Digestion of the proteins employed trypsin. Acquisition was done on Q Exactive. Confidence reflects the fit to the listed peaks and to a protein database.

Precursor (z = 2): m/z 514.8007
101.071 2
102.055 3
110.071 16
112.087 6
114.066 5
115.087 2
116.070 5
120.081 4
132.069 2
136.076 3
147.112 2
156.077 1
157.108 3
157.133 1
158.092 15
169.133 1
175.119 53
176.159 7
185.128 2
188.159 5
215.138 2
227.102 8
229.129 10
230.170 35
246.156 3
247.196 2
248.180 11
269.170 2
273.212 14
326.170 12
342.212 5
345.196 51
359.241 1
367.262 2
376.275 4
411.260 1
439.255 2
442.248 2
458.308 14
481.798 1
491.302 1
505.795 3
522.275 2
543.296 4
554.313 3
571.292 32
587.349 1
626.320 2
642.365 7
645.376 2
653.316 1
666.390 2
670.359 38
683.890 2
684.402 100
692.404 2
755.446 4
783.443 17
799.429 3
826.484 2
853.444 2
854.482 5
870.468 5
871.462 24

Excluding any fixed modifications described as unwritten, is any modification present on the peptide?
Yes, a TMT 6/10/11-plex tag on the N-terminus.

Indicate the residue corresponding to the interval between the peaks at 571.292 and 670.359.
The distance between the peaks is 99.067, which fits the residue mass of valine (V), 99.068.

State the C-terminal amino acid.
Arginine, symbol R.

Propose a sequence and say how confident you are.
[+229.1629]-DPEVLAR, probability 0.99

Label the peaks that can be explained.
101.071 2 n/a
102.055 3 E immonium
110.071 16 n/a
112.087 6 R-NH3 immonium
114.066 5 n/a
115.087 2 n/a
116.070 5 n/a
120.081 4 n/a
132.069 2 n/a
136.076 3 n/a
147.112 2 n/a
156.077 1 n/a
157.108 3 y1-H2O
157.133 1 int. LA-CO
158.092 15 y1-NH3
169.133 1 n/a
175.119 53 y1
176.159 7 n/a
185.128 2 int. LA
188.159 5 n/a
215.138 2 n/a
227.102 8 int. PE
229.129 10 y2-NH3
230.170 35 cleaved tag
246.156 3 y2
247.196 2 n/a
248.180 11 n/a
269.170 2 n/a
273.212 14 n/a
326.170 12 int. PEV
342.212 5 y3-NH3
345.196 51 b1
359.241 1 y3
367.262 2 n/a
376.275 4 n/a
411.260 1 n/a
439.255 2 int. PEVL
442.248 2 b2
458.308 14 y4
481.798 1 n/a
491.302 1 n/a
505.795 3 parent-H2O++
522.275 2 n/a
543.296 4 a3
554.313 3 n/a
571.292 32 b3
587.349 1 y5
626.320 2 n/a
642.365 7 a4
645.376 2 n/a
653.316 1 n/a
666.390 2 y6-H2O
670.359 38 b4
683.890 2 n/a
684.402 100 y6
692.404 2 n/a
755.446 4 a5
783.443 17 b5
799.429 3 n/a
826.484 2 a6
853.444 2 n/a
854.482 5 b6
870.468 5 n/a
871.462 24 n/a

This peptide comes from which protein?
ShKT domain-containing protein (NEMVEDRAFT_v1g217492, A7SU13), residues 115 to 121.